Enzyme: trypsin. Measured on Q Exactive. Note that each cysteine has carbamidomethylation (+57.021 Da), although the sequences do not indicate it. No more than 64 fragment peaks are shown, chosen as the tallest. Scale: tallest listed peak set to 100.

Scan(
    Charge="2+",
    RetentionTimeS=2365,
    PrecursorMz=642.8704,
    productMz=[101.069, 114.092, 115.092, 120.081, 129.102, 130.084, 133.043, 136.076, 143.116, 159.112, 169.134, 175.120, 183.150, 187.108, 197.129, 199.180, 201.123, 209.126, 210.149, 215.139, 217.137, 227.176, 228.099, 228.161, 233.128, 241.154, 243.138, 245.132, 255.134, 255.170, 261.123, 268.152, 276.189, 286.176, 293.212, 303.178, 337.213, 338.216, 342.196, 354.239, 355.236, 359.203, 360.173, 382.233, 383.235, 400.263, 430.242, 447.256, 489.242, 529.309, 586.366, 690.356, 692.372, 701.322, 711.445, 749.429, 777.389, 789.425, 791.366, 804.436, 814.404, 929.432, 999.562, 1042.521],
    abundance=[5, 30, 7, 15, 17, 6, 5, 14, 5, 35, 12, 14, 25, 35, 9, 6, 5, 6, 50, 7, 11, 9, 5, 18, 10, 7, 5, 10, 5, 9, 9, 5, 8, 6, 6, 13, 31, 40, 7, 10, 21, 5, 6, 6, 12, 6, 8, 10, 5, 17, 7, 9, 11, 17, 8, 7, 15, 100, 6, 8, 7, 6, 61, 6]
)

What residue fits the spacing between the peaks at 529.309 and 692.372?
The interval measures 163.063 and matches tyrosine (Y), residue mass 163.063.

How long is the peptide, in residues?
Residue count: 12.

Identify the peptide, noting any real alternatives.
{"SVVPLPYVAPSR": "99%"}

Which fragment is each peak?
* 175.120 = y1
* 359.203 = y3
* 430.242 = y4
* 529.309 = y5
* 692.372 = y6
* 789.425 = y7
* 999.562 = y9
* 187.108 = b2
* 286.176 = b3
* 159.112 = a2
* 136.076 = immonium Y

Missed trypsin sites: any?
It has none.

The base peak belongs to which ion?
m/z 789.425 represents y7, namely the last 7 residues (PYVAPSR), charge 1+.

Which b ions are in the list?
b2 and b3.

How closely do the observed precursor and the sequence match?
m/z (calc) = 642.8692; error = +1.9 ppm.